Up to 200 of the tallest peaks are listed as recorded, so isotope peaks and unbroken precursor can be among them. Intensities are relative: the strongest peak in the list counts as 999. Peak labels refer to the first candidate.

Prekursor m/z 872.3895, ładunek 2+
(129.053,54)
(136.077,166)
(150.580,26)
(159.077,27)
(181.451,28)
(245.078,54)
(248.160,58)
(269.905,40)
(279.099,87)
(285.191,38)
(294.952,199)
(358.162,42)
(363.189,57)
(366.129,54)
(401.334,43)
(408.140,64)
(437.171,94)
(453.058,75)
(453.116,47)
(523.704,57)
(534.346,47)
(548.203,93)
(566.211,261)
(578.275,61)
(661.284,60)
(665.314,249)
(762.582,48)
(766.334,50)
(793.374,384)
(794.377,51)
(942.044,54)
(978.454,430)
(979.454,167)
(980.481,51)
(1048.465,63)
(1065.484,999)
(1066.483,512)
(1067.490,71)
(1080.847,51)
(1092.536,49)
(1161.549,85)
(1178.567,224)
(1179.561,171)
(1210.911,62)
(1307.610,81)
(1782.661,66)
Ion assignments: 248.160 y2 +TK, 363.189 y3 +D, 578.275 y5 +SQ, 665.314 y6 +S, 793.374 y8 +GA, 978.454 y10 +GQ, 1065.484 y11 +S, 1178.567 y12 +I, 1307.610 y13 +E, 159.077 b2 +AS, 437.171 b4 +YD, 566.211 b5 +E, 766.334 b7 +IS, 1048.465 y11-17, 1161.549 y12-17, 548.203 b5-18, 661.284 b6-18, 245.078 DE internal, 279.099 YD internal, 358.162 DEI internal, 366.129 SYD internal, 408.140 YDE internal, 136.077 Imm-Y, 794.377 y8+i, 979.454 y10+i, 1066.483 y11+i, 1067.490 y11+2i, 1179.561 y12+i
Sequence: ASYDEISGQGASSQDTK [very strong, 99%]
Modified residues: none
Chemical formula: C70H110N20O32
Theoretical neutral mass: 1742.7595 Da
Precursor error: +2.8 ppm
Intensity explained: 82%
Cleavages seen: 10 of 16
Source protein: E3 ubiquitin-protein ligase TRIM31 (TRIM31, Q9BZY9)
Organism: Homo sapiens
Observed mass: 1742.764 Da
Residues whose order the peaks leave open: A1-S2, Y3-D4, G8-Q9, G10-A11, S13-Q14, T16-K17

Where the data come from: The sample was prepared from Homo sapiens. Acquired with HCD fragmentation.